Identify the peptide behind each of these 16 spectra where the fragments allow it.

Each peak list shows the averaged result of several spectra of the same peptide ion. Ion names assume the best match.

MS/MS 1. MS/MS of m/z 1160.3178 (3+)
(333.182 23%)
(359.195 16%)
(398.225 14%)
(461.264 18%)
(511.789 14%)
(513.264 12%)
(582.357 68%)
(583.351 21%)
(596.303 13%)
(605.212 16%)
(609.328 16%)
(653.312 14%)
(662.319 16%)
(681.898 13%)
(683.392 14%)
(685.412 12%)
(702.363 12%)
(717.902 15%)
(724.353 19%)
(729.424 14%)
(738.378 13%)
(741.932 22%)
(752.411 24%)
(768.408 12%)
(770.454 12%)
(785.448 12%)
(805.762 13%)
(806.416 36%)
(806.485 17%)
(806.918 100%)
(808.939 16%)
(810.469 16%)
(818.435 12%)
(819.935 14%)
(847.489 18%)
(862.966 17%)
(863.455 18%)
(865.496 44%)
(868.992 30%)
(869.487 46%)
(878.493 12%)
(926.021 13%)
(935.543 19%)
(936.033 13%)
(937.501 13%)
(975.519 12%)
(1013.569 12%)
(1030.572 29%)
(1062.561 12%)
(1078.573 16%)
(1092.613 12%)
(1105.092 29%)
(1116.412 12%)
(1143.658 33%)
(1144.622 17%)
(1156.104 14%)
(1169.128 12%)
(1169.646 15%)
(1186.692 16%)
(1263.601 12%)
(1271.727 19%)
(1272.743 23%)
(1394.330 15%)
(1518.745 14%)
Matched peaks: 333.182 (y2 +WK), 609.328 (y4 +LY), 724.353 (y5 +D), 1078.573 (y8 +QIL), 806.416 (y13^2), 862.966 (y14^2 +I), 398.225 (b4), 582.357 (b6 +AL), 683.392 (b7 +T), 770.454 (b8 +S), 1030.572 (b10 +LF), 1143.658 (b11 +L), 1271.727 (b12 +Q), 752.411 (b8-18), 865.496 (b9-18), 1013.569 (b10-17), 461.264 (internal SLFL), 662.319 (internal PFAAFQ), 583.351 (b6 isotope), 863.455 (y14^2 isotope), 1272.743 (b12 isotope)
Sequence: GQIVALTSLFLQPLSSVIPFAAFQILDLYWK
Confidence: good

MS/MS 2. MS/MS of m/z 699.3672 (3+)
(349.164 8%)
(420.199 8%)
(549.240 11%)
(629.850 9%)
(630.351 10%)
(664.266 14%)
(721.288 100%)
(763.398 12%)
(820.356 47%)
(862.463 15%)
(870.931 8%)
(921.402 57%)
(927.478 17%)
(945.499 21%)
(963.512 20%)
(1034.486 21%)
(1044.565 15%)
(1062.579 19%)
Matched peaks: 349.164 (y3 +SDK), 420.199 (y4 +A), 549.240 (y5 +E), 664.266 (y6 +D), 721.288 (y7 +G), 820.356 (y8 +V), 921.402 (y9 +T), 1034.486 (y10 +L), 870.931 (y18^2), 927.478 (y19^2 +L), 763.398 (b8), 862.463 (b9 +V), 963.512 (b10 +T), 1062.579 (b11 +V), 945.499 (b10-18), 1044.565 (b11-18), 629.850 (b13-18^2), 630.351 (b13-18^2 isotope)
Sequence: ELLAAGHAVTVLTVGDEASDK
Confidence: firm

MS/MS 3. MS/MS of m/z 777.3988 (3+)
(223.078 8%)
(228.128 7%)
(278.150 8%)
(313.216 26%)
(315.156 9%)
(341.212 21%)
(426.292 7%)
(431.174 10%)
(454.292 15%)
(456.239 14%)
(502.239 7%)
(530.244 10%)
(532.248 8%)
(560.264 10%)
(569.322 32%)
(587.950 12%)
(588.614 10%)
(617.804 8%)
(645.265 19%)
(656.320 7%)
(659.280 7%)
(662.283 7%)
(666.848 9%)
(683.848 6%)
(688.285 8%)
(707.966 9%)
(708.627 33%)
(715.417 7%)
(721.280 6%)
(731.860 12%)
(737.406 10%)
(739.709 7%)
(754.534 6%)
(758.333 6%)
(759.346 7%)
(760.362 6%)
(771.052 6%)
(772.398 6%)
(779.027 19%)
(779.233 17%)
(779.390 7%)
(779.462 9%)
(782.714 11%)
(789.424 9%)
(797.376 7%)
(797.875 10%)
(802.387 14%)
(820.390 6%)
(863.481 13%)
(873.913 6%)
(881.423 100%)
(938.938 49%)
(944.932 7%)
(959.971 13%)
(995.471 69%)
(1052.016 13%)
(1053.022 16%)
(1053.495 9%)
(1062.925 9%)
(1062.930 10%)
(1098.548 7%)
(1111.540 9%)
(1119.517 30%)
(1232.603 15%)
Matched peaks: 1119.517 (y9), 560.264 (y9^2), 1232.603 (y10 +L), 731.860 (y12^2 +MV), 797.376 (y13^2 +M), 881.423 (y15^2 +PA), 938.938 (y16^2 +D), 995.471 (y17^2 +L), 1052.016 (y18^2 +I), 228.128 (b3 +GGI), 341.212 (b4 +I), 454.292 (b5 +L), 569.322 (b6 +D), 737.406 (b8 +PA), 1098.548 (b11 +MMV), 313.216 (a4), 431.174 (internal PAMM), 530.244 (internal PAMMV), 797.875 (y13^2 isotope)
Sequence: GGIILDPAMMVLPIDDHMVHR
Confidence: good

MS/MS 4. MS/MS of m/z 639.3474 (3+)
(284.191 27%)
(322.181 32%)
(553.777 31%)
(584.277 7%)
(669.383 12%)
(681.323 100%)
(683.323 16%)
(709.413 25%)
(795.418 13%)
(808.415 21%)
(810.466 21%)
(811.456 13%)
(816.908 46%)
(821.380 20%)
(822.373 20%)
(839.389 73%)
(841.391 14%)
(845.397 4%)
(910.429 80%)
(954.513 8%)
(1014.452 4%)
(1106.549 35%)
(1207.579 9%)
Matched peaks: 322.181 (y2 +FR), 584.277 (y4 +FD), 681.323 (y5 +P), 839.389 (y7 +GT), 910.429 (y8 +A), 1106.549 (y10 +PV), 553.777 (y10^2), 1207.579 (y11 +T), 816.908 (y16^2), 284.191 (b3 +GLI), 709.413 (b8), 810.466 (b9 +T), 821.380 (y7-18), 822.373 (y7-17), 811.456 (b9 isotope)
Sequence: GLIPTGAVTPVAGTPFDFR
Confidence: good

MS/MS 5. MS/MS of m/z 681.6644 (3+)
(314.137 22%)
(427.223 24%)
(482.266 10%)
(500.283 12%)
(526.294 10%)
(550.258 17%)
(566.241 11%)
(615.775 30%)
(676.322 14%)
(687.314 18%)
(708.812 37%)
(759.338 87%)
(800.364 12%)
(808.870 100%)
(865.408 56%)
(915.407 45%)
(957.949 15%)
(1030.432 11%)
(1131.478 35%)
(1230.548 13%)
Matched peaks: 550.258 (y5), 687.314 (y6 +H), 915.407 (y8 +PM), 1030.432 (y9 +D), 1131.478 (y10 +T), 566.241 (y10^2), 1230.548 (y11 +V), 615.775 (y11^2), 708.812 (y12^2 +W), 759.338 (y13^2 +T), 808.870 (y14^2 +V), 865.408 (y15^2 +I), 957.949 (y17^2 +GQ), 314.137 (b4), 427.223 (b5 +I), 526.294 (b6 +V), 500.283 (internal IVTW)
Sequence: GAGQIVTWVTDPMHGNTMK
Confidence: firm

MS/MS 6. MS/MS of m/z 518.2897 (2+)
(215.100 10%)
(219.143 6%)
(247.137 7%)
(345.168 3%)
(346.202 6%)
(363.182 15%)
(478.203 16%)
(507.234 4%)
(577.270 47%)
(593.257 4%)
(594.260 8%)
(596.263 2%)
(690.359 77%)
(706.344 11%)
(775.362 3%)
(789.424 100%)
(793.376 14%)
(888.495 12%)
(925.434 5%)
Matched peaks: 363.182 (y3 +ESK), 478.203 (y4 +D), 577.270 (y5 +V), 690.359 (y6 +I), 789.424 (y7 +V), 888.495 (y8 +V), 247.137 (b2 +FV), 346.202 (b3 +V), 345.168 (y3-18), 219.143 (a2), 215.100 (internal VD)
Sequence: FVVIVDESK
Confidence: firm

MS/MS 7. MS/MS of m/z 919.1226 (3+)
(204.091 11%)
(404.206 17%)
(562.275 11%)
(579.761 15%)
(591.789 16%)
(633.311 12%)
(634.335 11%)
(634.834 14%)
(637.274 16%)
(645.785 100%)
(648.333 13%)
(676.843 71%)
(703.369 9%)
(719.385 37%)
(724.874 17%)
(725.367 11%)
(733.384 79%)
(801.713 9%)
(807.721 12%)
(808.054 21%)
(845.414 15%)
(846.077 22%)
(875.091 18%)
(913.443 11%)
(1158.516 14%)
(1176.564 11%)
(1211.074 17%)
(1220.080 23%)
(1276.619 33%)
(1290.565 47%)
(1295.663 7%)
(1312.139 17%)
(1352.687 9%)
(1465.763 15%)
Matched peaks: 404.206 (y4), 562.275 (y6 +GT), 633.311 (y7 +A), 1290.565 (y13), 645.785 (y13^2), 703.369 (b6), 591.789 (b10^2), 1295.663 (b11 +L), 648.333 (b11^2), 1352.687 (b12 +G), 676.843 (b12^2), 1465.763 (b13 +L), 733.384 (b13^2), 1176.564 (b22^2), 1220.080 (b23^2 +S), 1276.619 (b24^2 +I), 1312.139 (b25^2 +A), 637.274 (y13-17^2), 724.874 (b13-17^2), 1211.074 (b23-18^2), 913.443 (precursor-17^3), 725.367 (b13-17^2 isotope)
Sequence: FSQINLLHNDLGLPDDDKSAGTSIAN
Confidence: good

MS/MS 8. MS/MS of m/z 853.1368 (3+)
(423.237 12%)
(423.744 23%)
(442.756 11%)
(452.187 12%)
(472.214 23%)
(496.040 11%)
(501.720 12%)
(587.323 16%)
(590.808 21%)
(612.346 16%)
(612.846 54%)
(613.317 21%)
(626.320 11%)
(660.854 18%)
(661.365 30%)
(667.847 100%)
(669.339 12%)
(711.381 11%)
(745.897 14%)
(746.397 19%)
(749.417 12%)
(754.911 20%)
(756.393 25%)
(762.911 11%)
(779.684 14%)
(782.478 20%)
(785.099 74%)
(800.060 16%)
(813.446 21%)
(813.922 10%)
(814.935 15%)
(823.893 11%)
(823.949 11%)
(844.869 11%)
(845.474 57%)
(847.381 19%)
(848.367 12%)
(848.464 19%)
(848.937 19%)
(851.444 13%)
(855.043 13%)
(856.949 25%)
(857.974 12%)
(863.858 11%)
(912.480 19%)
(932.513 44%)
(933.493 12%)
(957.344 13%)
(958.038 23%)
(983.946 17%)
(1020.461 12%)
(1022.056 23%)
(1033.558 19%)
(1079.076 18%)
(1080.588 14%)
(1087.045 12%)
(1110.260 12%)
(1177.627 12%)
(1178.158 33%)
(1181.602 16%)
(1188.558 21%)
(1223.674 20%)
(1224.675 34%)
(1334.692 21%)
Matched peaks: 845.474 (y7), 423.237 (y7^2), 932.513 (y8 +S), 1033.558 (y9 +T), 590.808 (y10^2 +F), 1334.692 (y12 +PG), 667.847 (y12^2), 958.038 (y17^2), 1022.056 (y18^2 +Q), 1079.076 (y19^2 +N), 785.099 (y21^3 +PV), 756.393 (b7), 912.480 (b8 +R), 1223.674 (b11 +PTI), 612.346 (b11^2), 660.854 (b12^2 +P), 762.911 (b14^2 +GF), 813.446 (b15^2 +T), 856.949 (b16^2 +S), 814.935 (y15-17^2), 613.317 (internal PTIPGF), 661.365 (b12^2 isotope)
Sequence: GFPVNQLRPTIPGFTSPLSIIM[Oxidation]R
Confidence: firm

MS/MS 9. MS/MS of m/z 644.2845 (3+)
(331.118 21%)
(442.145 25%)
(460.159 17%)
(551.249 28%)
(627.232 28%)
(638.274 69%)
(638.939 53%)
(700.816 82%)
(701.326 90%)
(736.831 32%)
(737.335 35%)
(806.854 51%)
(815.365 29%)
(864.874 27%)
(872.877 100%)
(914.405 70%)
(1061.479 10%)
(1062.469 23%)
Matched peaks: 551.249 (y4), 914.405 (y7 +PEH), 1061.479 (y8 +F), 700.816 (y11^2 +NPQ), 815.365 (y14^2 +GTA), 872.877 (y15^2 +D), 460.159 (b5), 806.854 (y14-17^2), 442.145 (b5-18), 627.232 (b7-18), 638.274 (precursor-18^3), 701.326 (y11^2 isotope)
Sequence: GEDGTANPQFPEHPC[Carbamidomethyl]FK
Confidence: good

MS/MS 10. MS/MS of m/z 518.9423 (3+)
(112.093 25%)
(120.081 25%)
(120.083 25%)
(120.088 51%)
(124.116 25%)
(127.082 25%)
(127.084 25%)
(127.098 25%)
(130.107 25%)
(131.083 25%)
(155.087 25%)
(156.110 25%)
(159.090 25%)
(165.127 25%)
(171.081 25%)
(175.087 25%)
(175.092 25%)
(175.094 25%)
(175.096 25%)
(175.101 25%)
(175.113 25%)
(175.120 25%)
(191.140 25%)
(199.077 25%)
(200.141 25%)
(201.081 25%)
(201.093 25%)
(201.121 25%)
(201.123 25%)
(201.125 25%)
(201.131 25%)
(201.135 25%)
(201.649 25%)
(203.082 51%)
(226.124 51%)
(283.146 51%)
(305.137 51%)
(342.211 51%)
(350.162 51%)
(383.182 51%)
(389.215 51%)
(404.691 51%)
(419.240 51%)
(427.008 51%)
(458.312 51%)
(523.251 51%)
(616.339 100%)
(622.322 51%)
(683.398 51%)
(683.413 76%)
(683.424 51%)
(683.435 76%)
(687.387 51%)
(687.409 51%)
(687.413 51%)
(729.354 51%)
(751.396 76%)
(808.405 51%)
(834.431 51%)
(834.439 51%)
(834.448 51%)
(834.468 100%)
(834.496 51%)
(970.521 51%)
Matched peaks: 175.120 (y1 +R), 458.312 (y4 +GLL), 683.424 (y6 +PQ), 342.211 (y6^2), 970.521 (y9 +AES), 201.093 (b2 +EA)
Sequence: EAAELAAESPQGLLR
Confidence: good

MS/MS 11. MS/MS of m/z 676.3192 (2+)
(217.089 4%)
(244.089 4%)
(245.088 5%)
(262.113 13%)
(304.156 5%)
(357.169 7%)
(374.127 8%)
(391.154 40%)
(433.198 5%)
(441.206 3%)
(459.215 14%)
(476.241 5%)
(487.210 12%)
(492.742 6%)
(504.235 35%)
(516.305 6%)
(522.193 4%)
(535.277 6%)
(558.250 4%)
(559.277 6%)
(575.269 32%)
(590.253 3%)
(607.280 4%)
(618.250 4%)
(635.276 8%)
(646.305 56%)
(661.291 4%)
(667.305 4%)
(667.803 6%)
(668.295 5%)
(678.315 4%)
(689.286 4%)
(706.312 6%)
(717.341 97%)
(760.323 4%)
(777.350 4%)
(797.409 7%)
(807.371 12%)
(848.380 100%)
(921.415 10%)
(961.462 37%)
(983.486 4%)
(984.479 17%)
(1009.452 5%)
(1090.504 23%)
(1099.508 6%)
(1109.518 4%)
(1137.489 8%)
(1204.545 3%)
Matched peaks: 304.156 (y2 +ER), 433.198 (y3 +E), 575.269 (y5 +AA), 646.305 (y6 +A), 717.341 (y7 +A), 961.462 (y9 +LM), 1090.504 (y10 +E), 1204.545 (y11 +N), 262.113 (b2 +FN), 391.154 (b3 +E), 504.235 (b4 +L), 635.276 (b5 +M), 706.312 (b6 +A), 777.350 (b7 +A), 848.380 (b8 +A), 245.088 (b2-17), 374.127 (b3-17), 487.210 (b4-17), 618.250 (b5-17), 689.286 (b6-17), 760.323 (b7-17), 476.241 (a4), 607.280 (a5), 678.315 (a6), 667.305 (precursor-18^2), 244.089 (internal NE), 357.169 (internal NEL), 667.803 (precursor-18^2 isotope), 668.295 (precursor-18^2 2nd isotope)
Sequence: FNELMAAAAEER
Confidence: firm

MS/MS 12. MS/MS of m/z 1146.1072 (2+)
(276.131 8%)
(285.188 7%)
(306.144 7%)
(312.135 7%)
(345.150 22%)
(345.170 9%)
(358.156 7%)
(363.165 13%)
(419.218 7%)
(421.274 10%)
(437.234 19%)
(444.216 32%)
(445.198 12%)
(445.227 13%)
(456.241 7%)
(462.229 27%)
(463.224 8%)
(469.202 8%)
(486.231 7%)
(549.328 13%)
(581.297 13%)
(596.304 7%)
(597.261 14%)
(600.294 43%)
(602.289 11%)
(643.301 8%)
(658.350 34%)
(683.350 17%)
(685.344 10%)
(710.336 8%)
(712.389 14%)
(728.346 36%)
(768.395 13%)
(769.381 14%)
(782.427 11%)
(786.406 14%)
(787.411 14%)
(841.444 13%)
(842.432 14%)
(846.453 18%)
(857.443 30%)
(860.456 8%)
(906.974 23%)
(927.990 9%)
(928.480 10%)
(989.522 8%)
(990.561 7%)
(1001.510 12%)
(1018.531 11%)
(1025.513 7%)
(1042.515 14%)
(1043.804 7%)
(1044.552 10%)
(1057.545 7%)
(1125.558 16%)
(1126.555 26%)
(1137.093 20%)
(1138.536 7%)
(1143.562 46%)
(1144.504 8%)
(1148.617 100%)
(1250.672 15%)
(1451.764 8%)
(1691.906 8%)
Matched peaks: 437.234 (y4), 600.294 (y5 +Y), 728.346 (y6 +Q), 841.444 (y7 +L), 1148.617 (y10 +PPL), 276.131 (b2 +FQ), 363.165 (b3 +S), 462.229 (b4 +V), 658.350 (b6 +PV), 786.406 (b7 +Q), 857.443 (b8 +A), 1042.515 (b10 +GQ), 1143.562 (b11 +T), 1691.906 (b16), 419.218 (y4-18), 710.336 (y6-18), 345.150 (b3-18), 444.216 (b4-18), 445.198 (b4-17), 768.395 (b7-18), 769.381 (b7-17), 1125.558 (b11-18), 1126.555 (b11-17), 1137.093 (precursor-18^2), 306.144 (internal FGT), 421.274 (internal PPLL), 469.202 (internal YFGT), 549.328 (internal PPLLQ), 581.297 (internal PVQAGQ), 712.389 (internal PPLLQY), 445.227 (b4-18 isotope), 787.411 (b7 isotope)
Sequence: FQSVPVQAGQTPPLLQYFGTL
Confidence: firm

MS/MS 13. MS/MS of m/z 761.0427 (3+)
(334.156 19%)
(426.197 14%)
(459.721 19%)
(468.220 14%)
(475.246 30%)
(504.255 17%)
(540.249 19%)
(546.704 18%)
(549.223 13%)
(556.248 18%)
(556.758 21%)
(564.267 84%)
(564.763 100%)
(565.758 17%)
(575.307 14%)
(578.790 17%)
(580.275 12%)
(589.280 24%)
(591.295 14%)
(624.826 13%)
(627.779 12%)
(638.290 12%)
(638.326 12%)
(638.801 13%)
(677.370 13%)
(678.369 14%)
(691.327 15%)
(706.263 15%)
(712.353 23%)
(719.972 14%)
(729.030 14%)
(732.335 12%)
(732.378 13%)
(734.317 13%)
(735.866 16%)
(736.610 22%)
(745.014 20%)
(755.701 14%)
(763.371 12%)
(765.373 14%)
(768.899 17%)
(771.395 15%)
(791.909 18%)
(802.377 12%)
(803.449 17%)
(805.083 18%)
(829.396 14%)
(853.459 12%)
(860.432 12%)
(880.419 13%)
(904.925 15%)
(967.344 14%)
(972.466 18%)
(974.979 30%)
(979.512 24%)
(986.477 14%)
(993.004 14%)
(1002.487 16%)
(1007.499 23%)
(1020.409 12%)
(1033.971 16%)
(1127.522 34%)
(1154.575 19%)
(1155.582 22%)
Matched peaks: 475.246 (y5), 589.280 (y6 +N), 1127.522 (y11), 564.267 (y11^2), 803.449 (b7), 860.432 (b8 +G), 1007.499 (b9 +F), 1154.575 (b10 +F), 979.512 (a9), 564.763 (y11^2 isotope), 1155.582 (b10 isotope)
Sequence: FVLNSLEGFFPPDQTNSPGSK
Confidence: good

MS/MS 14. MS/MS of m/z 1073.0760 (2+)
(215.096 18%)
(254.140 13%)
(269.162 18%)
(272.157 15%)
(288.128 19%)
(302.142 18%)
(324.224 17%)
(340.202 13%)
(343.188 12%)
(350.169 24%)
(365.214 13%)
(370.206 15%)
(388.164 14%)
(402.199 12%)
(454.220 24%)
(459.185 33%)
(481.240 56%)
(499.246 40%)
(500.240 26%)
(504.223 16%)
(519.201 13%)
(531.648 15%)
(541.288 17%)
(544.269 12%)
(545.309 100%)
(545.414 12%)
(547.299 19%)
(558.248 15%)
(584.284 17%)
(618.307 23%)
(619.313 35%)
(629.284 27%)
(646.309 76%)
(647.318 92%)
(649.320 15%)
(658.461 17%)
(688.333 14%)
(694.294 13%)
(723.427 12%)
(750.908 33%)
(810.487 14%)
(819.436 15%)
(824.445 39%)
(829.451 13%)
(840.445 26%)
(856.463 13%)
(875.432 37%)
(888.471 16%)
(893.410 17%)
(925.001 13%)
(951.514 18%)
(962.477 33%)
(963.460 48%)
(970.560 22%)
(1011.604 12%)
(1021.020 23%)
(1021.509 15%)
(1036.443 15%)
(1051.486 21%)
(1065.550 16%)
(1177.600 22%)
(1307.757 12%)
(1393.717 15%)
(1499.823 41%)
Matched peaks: 545.309 (y5), 875.432 (y8 +GC[Carbamidomethyl]L), 962.477 (y9 +S), 1499.823 (y14), 499.246 (b5), 646.309 (b6 +F), 856.463 (b8 +PL), 481.240 (b5-18), 629.284 (b6-17), 951.514 (b9-18), 272.157 (a3), 324.224 (internal PLL), 370.206 (internal GLAQ)
Sequence: EGLAQFPLLTLSGC[Carbamidomethyl]LPGMIK
Confidence: good

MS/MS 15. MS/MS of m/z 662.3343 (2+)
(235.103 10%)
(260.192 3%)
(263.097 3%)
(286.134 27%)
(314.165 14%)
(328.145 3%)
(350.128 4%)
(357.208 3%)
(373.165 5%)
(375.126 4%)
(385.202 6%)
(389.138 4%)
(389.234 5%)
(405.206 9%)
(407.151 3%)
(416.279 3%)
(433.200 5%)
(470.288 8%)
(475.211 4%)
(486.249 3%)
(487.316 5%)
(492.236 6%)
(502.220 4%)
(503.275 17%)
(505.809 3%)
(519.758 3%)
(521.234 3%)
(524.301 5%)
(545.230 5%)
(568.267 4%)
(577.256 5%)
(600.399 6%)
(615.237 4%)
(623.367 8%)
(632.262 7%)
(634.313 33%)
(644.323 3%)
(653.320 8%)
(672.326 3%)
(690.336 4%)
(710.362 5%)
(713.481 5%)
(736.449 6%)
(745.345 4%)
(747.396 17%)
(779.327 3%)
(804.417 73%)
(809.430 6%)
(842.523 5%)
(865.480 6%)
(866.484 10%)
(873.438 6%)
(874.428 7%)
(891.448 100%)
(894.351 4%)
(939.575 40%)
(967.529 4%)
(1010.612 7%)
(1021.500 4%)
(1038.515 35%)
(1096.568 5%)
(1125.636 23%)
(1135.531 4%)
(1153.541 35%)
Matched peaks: 260.192 (y2 +IK), 389.234 (y3 +E), 503.275 (y4 +N), 634.313 (y5 +M), 747.396 (y6 +L), 804.417 (y7 +G), 891.448 (y8 +S), 1038.515 (y9 +F), 519.758 (y9^2), 1153.541 (y10 +D), 286.134 (b3 +GLD), 433.200 (b4 +F), 577.256 (b6 +SG), 690.336 (b7 +L), 486.249 (y4-17), 873.438 (y8-18), 874.428 (y8-17), 1135.531 (y10-18), 568.267 (y10-18^2), 502.220 (b5-18), 672.326 (b7-18), 405.206 (a4), 653.320 (precursor-18^2), 235.103 (internal FS), 263.097 (internal DF), 350.128 (internal DFS), 375.126 (internal MNE), 407.151 (internal DFSG)
Sequence: GLDFSGLMNEIK
Confidence: firm

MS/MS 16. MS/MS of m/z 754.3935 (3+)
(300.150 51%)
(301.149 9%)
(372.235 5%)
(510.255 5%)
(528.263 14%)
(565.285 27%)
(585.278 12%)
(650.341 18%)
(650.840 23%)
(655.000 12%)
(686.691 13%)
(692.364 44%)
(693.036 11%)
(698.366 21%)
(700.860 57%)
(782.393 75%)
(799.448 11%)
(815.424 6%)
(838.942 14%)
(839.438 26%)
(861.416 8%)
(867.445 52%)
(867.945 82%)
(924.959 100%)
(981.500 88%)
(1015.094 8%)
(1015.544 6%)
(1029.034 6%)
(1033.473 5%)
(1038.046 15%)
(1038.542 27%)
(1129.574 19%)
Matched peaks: 799.448 (y7), 1015.544 (y9 +SQ[Deamidated]), 1129.574 (y10 +N), 565.285 (y10^2), 650.341 (y12^2 +GI), 700.860 (y13^2 +T), 782.393 (y14^2 +Y), 838.942 (y15^2 +L), 867.445 (y16^2 +G), 924.959 (y17^2 +D), 981.500 (y18^2 +L), 1038.046 (y19^2 +L), 300.150 (b3 +GEL), 528.263 (b5 +LD), 585.278 (b6 +G), 698.366 (b7 +L), 861.416 (b8 +Y), 692.364 (y13-17^2), 1029.034 (y19-18^2), 510.255 (b5-18), 301.149 (b3 isotope), 650.840 (y12^2 isotope), 839.438 (y15^2 isotope), 867.945 (y16^2 isotope), 1038.542 (y19^2 isotope)
Sequence: GELLDGLYTGINSQ[Deamidated]HITLTSK
Confidence: fair
Close rivals: GELLDGLYTGIN[Deamidated]SQHITLTSK, speculative
Positional isomers that this scan does not fully resolve.

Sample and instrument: Taxon: Zea mays. Peptide fragmentation: CID.